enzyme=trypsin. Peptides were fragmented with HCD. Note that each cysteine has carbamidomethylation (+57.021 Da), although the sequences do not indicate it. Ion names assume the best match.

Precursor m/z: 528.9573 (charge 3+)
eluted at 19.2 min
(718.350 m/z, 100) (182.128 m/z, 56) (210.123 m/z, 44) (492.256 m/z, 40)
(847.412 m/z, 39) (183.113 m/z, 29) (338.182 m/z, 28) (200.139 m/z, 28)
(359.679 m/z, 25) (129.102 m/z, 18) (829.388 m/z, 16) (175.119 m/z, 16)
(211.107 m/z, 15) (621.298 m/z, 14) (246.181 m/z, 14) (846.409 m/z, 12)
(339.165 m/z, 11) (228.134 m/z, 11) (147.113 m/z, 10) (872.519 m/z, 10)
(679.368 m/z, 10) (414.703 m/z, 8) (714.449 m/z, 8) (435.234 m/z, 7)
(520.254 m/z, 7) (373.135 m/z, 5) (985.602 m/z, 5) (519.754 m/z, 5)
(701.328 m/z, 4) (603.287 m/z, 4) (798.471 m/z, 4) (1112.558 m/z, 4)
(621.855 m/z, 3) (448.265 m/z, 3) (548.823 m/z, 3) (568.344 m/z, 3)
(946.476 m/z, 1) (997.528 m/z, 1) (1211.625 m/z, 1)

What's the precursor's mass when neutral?
1583.850 Da = 3 × (m/z − 1.00728).

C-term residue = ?
K = lysine.

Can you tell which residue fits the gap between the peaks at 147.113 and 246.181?
A residue mass of 99.068, that of valine (V), matches the observed gap of 99.068.

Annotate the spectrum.
147.113 y1; 246.181 y2; 714.449 y6; 872.519 y8; 985.602 y9; 621.855 y11^2; 679.368 y12^2; 228.134 b2; 129.102 y1-H2O; 548.823 y10-NH3^2; 210.123 b2-H2O; 211.107 b2-NH3; 200.139 a2; 373.135 int DEQ; 568.344 int PKKDV

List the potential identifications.
NLDEQLSAPKKDVK
Confidence: firm
Other candidates: none